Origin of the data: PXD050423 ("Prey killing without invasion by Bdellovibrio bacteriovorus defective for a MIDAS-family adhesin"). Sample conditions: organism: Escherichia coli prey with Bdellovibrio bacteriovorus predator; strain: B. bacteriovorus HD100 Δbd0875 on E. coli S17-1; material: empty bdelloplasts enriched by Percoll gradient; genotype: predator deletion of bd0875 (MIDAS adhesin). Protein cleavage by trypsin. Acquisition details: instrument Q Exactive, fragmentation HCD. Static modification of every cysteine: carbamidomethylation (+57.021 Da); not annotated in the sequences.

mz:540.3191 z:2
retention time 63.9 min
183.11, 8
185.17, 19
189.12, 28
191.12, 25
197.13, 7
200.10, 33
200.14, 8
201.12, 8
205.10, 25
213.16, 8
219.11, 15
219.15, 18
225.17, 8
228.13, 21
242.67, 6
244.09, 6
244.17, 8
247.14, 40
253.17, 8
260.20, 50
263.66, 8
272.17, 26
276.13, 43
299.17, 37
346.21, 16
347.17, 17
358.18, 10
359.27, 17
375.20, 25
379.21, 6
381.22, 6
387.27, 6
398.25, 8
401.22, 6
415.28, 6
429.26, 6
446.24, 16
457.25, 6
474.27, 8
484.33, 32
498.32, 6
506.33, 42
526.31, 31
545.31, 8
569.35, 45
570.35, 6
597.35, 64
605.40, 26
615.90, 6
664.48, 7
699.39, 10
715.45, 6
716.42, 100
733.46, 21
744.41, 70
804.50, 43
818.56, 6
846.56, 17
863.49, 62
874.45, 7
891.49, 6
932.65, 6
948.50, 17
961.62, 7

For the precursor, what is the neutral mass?
1078.624 Da [(m/z − 1.00728) × 2].

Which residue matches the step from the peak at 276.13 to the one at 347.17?
The step is 71.04; alanine (A) has residue mass 71.04 and matches it.

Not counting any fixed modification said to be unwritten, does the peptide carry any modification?
None.

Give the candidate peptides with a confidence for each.
AGFAQVFVLK 99%

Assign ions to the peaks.
260.20 y(2)+, 359.27 y(3)+, 506.33 y(4)+, 605.40 y(5)+, 733.46 y(6)+, 804.50 y(7)+, 276.13 b(3)+, 347.17 b(4)+, 299.17 internal-AQV, 346.21 internal-VFV, 375.20 internal-QVF, 446.24 internal-FAQV, 474.27 internal-QVFV

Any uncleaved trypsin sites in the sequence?
Missed sites: 0.

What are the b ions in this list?
b3 and b4.

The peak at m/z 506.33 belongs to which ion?
At m/z 506.33 the ion is y(4)+, which denotes the last 4 residues (FVLK), charge 1+.

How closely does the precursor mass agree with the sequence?
Compared with the calculated m/z (540.3160), the error amounts to +5.7 ppm.